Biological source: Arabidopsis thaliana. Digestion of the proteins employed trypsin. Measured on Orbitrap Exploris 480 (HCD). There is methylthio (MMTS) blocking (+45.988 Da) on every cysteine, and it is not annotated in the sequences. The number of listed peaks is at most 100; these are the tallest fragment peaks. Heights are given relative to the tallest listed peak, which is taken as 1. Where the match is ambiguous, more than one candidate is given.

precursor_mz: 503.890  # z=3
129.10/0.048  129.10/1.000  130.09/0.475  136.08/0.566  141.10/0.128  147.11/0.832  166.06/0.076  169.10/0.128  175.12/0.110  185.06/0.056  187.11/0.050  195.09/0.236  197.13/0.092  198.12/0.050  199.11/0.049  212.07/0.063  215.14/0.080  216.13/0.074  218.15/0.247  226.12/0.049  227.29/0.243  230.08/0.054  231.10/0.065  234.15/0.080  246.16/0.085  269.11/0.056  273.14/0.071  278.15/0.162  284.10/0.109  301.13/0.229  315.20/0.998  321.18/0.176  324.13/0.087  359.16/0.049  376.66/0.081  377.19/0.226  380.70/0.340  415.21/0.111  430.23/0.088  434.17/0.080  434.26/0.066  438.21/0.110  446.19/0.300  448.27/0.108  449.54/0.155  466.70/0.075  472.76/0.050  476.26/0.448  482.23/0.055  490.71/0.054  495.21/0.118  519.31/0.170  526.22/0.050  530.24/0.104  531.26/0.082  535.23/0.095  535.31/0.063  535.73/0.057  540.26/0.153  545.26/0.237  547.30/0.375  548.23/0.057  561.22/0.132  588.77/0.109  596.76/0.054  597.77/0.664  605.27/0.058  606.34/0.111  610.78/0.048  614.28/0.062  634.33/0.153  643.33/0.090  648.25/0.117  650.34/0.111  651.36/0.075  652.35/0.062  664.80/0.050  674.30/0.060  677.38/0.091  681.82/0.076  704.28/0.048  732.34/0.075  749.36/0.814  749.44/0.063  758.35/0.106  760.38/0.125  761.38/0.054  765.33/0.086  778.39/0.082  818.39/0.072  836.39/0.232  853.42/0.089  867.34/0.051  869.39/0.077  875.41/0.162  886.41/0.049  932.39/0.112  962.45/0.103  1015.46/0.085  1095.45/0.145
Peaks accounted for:
129.10  y1-H2O
130.09  y1-NH3
136.08  Y immonium
147.11  y1
273.14  a2
278.15  y2
301.13  b2
324.13  int GHE
376.66  b6++
415.21  y3
434.17  b7++
449.54  y11+++
490.71  b8++
495.21  b4
530.24  y4
548.23  b9++
596.76  y10-NH3++
605.27  y10++
643.33  y5
664.80  y11-H2O++
758.35  y6
867.34  b7
869.39  y7-NH3
886.41  y7
1015.46  y8
1095.45  b9
Peptide call: YHGHEQDIDHMK
Conf.: secure
Not ruled out: n/a
Modified residues: none | Molecular formula: C64H92N20O21S | Monoisotopic mass: 1508.6467 Da | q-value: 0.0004